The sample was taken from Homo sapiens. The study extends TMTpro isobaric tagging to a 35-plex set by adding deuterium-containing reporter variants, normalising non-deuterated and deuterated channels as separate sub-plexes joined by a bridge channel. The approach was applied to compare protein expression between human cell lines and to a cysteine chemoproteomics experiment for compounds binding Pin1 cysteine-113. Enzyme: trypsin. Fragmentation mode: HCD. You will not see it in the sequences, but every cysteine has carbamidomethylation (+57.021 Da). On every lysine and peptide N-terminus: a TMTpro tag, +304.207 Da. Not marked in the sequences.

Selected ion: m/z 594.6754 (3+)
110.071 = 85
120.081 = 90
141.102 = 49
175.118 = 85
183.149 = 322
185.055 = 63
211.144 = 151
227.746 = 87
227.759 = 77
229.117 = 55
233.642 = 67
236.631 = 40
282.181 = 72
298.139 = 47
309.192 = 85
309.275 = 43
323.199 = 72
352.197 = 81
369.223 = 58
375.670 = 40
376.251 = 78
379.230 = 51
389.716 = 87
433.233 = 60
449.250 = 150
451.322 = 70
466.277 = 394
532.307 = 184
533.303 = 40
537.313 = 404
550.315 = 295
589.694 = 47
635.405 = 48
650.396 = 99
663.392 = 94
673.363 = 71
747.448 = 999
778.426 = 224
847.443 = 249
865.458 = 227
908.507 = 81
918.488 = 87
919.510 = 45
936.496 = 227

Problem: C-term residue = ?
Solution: Arginine, i.e. R.

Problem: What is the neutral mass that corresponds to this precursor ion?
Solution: (m/z − 1.00728) × 3 = 1781.004 Da.

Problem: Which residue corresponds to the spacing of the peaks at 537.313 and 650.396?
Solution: Measured gap 113.083 versus residue mass 113.084: a match to leucine or isoleucine (L/I).

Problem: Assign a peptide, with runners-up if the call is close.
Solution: ASSLDSAVPIAPPPR, 99%

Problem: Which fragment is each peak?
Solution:
175.118: y1
369.223: y3
466.277: y4
233.642: y4++
537.313: y5
650.396: y6
747.448: y7
376.251: b1
550.315: b3
663.392: b4
778.426: b5
865.458: b6
936.496: b7
352.197: y3-NH3
449.250: y4-NH3
532.307: b3-H2O
847.443: b6-H2O
918.488: b7-H2O
635.405: a4
183.149: internal PI-CO
211.144: internal PI
229.117: internal LD
282.181: internal PIA
379.230: internal PIAP

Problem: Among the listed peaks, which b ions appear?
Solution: b1, b3, b4, b5, b6 and b7.

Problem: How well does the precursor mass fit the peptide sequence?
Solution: From the calculated m/z, 594.6742, an error of +2.0 ppm follows.

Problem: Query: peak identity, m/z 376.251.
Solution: m/z 376.251 is due to b1, that is, the first residue (A), charge 1+.

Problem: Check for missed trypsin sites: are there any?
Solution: No, none.